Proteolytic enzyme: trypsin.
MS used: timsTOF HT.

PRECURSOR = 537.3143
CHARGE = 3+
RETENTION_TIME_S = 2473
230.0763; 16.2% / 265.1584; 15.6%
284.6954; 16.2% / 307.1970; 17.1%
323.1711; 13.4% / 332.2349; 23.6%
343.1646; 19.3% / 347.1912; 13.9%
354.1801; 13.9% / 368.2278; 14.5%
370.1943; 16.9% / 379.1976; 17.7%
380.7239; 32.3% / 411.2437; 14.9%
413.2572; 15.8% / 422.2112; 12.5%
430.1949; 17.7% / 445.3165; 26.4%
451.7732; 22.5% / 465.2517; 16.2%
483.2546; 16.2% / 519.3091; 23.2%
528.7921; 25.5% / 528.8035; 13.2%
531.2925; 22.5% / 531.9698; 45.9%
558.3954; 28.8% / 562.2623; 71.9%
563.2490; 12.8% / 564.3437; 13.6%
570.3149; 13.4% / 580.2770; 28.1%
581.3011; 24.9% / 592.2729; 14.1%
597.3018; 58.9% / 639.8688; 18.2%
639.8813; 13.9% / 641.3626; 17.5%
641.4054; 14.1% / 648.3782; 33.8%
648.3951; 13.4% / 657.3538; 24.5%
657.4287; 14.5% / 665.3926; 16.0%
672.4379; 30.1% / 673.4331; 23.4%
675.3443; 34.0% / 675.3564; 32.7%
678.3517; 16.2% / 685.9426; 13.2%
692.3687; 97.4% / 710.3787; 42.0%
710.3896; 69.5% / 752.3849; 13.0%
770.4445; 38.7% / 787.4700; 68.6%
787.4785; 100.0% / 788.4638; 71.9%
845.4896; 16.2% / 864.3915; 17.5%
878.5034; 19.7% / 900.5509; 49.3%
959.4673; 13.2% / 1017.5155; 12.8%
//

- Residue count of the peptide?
  15 residues in total.

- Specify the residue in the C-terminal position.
  Lysine [K].

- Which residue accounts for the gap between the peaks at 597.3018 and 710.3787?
  The observed gap, 113.0769, agrees with the residue mass of leucine or isoleucine (L/I), 113.0841.

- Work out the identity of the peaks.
  332.2349,y3
343.1646,int. IDN
445.3165,y4
465.2517,b5-H2O
483.2546,b5
558.3954,y5
564.3437,y10++
580.2770,b6-NH3
597.3018,b6
639.8688,b12++
648.3951,y12++
672.4379,y6
692.3687,b7-H2O
710.3787,b7
770.4445,y7-NH3
787.4700,y7
900.5509,y8

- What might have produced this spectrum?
  1) EGKPANIIDNILKGK: confident, 99%